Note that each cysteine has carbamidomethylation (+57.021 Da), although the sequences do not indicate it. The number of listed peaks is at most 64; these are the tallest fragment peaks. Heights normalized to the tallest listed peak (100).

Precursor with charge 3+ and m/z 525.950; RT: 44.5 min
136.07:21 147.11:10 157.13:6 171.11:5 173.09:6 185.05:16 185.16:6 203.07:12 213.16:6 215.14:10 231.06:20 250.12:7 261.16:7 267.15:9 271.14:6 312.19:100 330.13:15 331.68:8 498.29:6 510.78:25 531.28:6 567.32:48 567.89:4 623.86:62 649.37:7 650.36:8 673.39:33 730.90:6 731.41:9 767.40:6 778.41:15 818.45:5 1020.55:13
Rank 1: DDVLLK(+114.04)ESKWTK (high)
Molecular formula: C70H114N18O23; Explained intensity: 55%; Bond coverage: 8 of 11; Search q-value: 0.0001; Source protein: Myomesin 2 (Myom2, Q14BI5); Protein positions: 319-330; Precursor neutral mass: 1574.828 Da; Stretches of unproven order: S8-T11
Fragment ions: 147.11 y1+ | 185.16 internal-VL-CO | 203.07 a2+ | 213.16 internal-VL | 231.06 b2+ | 330.13 b3+ | 510.78 y7++ | 567.32 y8++ | 623.86 y9++ | 649.37 y5+ | 673.39 y10++ | 730.90 y11++ | 731.41 y11++ isotope | 778.41 y6+ | 1020.55 y7+

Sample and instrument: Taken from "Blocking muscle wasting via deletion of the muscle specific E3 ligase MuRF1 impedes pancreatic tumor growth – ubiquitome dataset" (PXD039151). This sample is of Mus musculus origin. Recorded for this sample: material: tibialis anterior muscle (pooled); extract: diGly (K-ε-GG) ubiquitin remnant peptide enrichment. Digestion of the proteins employed trypsin. Acquired on Orbitrap Fusion Lumos with HCD.